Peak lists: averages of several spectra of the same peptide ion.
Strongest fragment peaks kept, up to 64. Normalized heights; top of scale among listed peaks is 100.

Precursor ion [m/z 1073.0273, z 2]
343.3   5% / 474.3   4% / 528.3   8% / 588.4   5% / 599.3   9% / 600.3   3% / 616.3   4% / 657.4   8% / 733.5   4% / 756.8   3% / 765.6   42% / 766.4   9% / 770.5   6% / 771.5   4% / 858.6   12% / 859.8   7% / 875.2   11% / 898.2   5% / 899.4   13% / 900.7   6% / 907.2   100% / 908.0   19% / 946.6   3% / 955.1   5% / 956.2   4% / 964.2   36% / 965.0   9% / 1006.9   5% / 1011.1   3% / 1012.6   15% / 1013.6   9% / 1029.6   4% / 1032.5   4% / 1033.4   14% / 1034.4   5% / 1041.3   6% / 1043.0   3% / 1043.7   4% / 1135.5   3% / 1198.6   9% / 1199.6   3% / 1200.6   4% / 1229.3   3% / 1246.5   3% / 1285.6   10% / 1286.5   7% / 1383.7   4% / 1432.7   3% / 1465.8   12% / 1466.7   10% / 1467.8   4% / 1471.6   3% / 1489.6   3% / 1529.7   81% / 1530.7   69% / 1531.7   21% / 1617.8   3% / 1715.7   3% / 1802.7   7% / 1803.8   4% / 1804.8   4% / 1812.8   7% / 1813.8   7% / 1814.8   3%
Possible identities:
#1 AFNPWPM[Oxidation]SWLEIEGQPVK (confidence 99%)
Theoretical neutral mass: 2144.0401 Da; Explained intensity: 70%; Cleavages seen: 13 of 17; Order taken from the database: A1-F2, G14-Q15, P16-K18
Peaks accounted for: 343.3: y3 | 528.3: y5 | 599.3: b5-NH3 | 600.3: b5-NH3 iso1 | 616.3: b5 | 657.4: y6 | 765.6: y13²⁺ | 770.5: y7 | 771.5: y7 iso1 | 858.6: y14²⁺ | 899.4: y8 | 907.2: y15²⁺ | 964.2: y16²⁺ | 1012.6: y9 | 1013.6: y9 iso1 | 1198.6: y10 | 1199.6: y10 iso1 | 1246.5: b10 | 1285.6: y11 | 1286.5: y11 iso1 | 1432.7: y12 | 1471.6: b12-NH3 | 1529.7: y13 | 1530.7: y13 iso1 | 1617.8: b13 | 1715.7: y14 | 1802.7: b15 | 1803.8: b15 iso1 | 1812.8: y15 | 1813.8: y15 iso1

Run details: The sample comes from Escherichia coli. Fragmentation technique: CID. Expect fragment mass errors of up to 0.5 m/z.